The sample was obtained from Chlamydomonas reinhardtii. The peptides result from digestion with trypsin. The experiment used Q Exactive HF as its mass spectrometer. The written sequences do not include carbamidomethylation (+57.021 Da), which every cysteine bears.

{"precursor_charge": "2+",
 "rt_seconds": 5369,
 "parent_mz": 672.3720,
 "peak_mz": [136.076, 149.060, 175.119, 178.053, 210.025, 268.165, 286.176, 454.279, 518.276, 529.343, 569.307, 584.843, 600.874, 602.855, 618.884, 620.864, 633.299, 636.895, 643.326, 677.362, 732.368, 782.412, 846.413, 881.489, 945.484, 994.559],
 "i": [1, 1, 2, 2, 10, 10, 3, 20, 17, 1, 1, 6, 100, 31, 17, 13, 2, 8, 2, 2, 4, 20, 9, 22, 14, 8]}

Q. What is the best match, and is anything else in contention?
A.
  ATLLVNVDPVM(ox)R (confidence 0.99)

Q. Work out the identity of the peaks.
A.
175.119,y1 +R
518.276,y4 +PVM(ox)
633.299,y5 +D
732.368,y6 +V
846.413,y7 +N
945.484,y8 +V
286.176,b3 +ATL
454.279,y4-64
569.307,y5-64
782.412,y7-64
268.165,b3-18

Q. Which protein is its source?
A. Uncharacterized protein (CHLRE_17g722750v5, A8J6H7), residues 150 to 161.

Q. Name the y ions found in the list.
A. y1, y4, y5, y6, y7 and y8.

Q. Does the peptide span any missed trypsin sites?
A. It has none.

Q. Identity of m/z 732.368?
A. Ion: y6. m/z: 732.368. Corresponds to the last 6 residues (VDPVMR), charge 1+.